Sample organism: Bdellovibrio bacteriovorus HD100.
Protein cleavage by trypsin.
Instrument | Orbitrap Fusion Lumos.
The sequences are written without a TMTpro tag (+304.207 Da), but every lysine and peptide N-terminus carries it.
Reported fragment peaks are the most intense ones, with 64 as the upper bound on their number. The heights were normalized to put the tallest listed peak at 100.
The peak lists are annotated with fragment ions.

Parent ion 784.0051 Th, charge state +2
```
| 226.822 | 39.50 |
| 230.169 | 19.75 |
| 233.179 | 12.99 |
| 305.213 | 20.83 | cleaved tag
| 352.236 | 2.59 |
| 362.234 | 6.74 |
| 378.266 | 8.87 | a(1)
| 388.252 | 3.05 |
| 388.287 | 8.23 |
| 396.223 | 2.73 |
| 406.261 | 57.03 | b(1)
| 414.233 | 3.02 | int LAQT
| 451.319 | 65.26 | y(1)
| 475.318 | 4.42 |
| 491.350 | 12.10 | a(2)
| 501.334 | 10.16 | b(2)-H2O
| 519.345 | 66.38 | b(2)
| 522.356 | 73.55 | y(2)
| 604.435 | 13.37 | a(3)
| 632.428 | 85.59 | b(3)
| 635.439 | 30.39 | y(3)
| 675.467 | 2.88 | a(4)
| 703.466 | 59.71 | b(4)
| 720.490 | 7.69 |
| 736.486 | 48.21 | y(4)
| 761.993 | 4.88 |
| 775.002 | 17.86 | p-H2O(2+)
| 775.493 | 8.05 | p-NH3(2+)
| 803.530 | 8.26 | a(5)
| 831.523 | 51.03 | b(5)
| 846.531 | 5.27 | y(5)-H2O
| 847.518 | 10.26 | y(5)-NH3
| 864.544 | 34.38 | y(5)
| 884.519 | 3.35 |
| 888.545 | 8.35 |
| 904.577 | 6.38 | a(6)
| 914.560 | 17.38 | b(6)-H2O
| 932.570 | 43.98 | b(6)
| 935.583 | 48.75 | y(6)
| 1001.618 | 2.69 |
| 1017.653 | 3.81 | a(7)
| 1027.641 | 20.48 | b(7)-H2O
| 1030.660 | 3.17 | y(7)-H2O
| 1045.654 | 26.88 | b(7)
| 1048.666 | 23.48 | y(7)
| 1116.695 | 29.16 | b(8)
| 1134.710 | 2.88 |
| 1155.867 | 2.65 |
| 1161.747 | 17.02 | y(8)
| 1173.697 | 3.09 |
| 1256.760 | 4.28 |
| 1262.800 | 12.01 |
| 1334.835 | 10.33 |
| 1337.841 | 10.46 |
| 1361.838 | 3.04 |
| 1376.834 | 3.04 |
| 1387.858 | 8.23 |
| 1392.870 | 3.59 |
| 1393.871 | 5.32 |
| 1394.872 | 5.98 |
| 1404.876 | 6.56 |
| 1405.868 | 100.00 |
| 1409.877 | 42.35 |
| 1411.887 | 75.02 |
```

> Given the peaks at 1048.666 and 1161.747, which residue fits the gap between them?
Spacing 113.081 -> leucine or isoleucine (L/I), residue mass 113.084.

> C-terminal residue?
Lysine [K].

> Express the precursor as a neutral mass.
(m/z − 1.00728) × 2 = 1565.996 Da.

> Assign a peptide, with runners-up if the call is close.
TLLAQTIAK [secure]

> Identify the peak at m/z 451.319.
The peak at m/z 451.319 belongs to y(1), i.e. the last residue (K), charge 1+.